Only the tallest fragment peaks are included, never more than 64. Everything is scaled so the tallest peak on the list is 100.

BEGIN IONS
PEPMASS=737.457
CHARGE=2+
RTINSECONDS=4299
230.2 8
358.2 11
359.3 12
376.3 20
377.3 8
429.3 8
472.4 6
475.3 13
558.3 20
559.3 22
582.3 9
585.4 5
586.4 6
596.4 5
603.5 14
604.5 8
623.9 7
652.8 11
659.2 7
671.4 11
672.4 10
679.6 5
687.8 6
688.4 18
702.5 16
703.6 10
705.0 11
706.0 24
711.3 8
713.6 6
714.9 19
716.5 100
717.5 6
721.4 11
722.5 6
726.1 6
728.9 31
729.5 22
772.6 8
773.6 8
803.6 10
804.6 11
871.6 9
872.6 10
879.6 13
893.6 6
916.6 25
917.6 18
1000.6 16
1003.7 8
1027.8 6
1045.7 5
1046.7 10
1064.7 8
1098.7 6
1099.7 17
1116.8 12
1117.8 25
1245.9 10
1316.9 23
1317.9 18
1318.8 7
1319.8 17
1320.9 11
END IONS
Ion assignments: 358.2 = b1, 359.3 = y1-NH3, 376.3 = y1, 429.3 = b2, 475.3 = y2, 558.3 = b3, 585.4 = y3-H2O, 586.4 = y3-NH3, 603.5 = y3, 671.4 = b4, 702.5 = y4, 728.9 = parent-H2O^2, 772.6 = b5, 803.6 = y5, 871.6 = b6, 916.6 = y6, 917.6 = y6 isotope, 1027.8 = y7-H2O, 1045.7 = y7, 1099.7 = y8-NH3, 1116.8 = y8
Peptide: (+229.16)-QAELTVQVK(+229.16), firm
Mods: a TMT 6/10/11-plex tag on the N-terminus and a TMT 6/10/11-plex tag on K9; Chemical formula: C60[13C]8H118N14[15N]2O19; Calculated mass: 1472.8968 Da; Explained intensity: 33%; Bonds covered: 8 of 8; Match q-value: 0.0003; Protein's organism: Homo sapiens

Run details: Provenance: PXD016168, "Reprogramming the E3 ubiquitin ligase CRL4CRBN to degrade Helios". Sampled organism(s): Homo sapiens. Sample details: run type: fraction series; strain: Jurkat; material: cells; health: T-cell acute lymphoblastic leukemia cell line; time: 4 hours; tmt channels: vehicle (DMSO) x3, ALV1 1 µM, ALV2 1 µM; fraction: 12. The protease used was trypsin. Instrument: Orbitrap Fusion Lumos (fragmentation by CID). Fragments were measured at unit resolution, so match them within 0.5 m/z.